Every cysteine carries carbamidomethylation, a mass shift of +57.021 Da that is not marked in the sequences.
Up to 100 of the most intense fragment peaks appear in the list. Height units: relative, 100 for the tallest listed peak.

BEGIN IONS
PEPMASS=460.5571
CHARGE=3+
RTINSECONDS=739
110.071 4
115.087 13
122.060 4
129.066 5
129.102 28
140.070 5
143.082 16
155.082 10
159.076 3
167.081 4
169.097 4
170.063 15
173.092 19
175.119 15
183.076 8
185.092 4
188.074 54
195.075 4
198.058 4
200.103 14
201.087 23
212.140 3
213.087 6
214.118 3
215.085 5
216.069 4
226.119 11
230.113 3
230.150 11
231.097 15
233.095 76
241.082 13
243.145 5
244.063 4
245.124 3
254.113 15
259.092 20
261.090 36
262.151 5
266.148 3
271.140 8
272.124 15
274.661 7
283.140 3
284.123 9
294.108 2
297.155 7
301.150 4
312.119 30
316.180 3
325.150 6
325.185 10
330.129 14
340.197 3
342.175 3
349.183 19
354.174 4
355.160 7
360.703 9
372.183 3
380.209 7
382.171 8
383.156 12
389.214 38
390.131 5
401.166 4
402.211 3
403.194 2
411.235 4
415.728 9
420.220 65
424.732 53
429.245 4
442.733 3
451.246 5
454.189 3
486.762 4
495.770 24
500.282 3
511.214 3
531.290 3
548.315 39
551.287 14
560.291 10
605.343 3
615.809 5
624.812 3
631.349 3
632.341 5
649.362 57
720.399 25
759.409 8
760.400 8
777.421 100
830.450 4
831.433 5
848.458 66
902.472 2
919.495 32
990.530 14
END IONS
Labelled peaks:
175.12,y1
262.15,y2
349.18,y3
420.22,y4
548.32,y5
274.66,y5^2
649.36,y6
325.19,y6^2
720.40,y7
360.70,y7^2
777.42,y8
389.21,y8^2
848.46,y9
424.73,y9^2
919.50,y10
990.53,y11
495.77,y11^2
560.29,y12^2
624.81,y13^2
261.09,b2
390.13,b3
245.12,y2-17
402.21,y4-18
403.19,y4-17
531.29,y5-17
266.15,y5-17^2
631.35,y6-18
632.34,y6-17
316.18,y6-18^2
759.41,y8-18
760.40,y8-17
380.21,y8-18^2
830.45,y9-18
831.43,y9-17
415.73,y9-18^2
902.47,y10-17
451.25,y10-18^2
486.76,y11-18^2
551.29,y12-18^2
615.81,y13-18^2
233.10,a2
115.09,int. AA-28
129.07,int. AG
143.08,int. AA
155.08,int. AT-18
159.08,int. AS
173.09,int. AT
183.08,int. EA-18
200.10,int. AAG
201.09,int. EA
212.14,int. TK-18
214.12,int. AAA
230.11,int. GAT
230.15,int. TK
231.10,int. EE-28
241.08,int. EE-18
254.11,int. EAA-18
259.09,int. EE
271.14,int. AAAG
272.12,int. EAA
301.15,int. AGAT
312.12,int. EEA-18
330.13,int. EEA
401.17,int. EEAA
Matches:
1. MEEAAAGATKASSR [very high]
Molecular formula: C54H94N18O22S | Theoretical neutral mass: 1378.6511 Da | Precursor mass error: -1.2 ppm

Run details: Recorded for this sample: run type: standard. The fragmentation method was HCD. Origin: chemical peptide synthesis.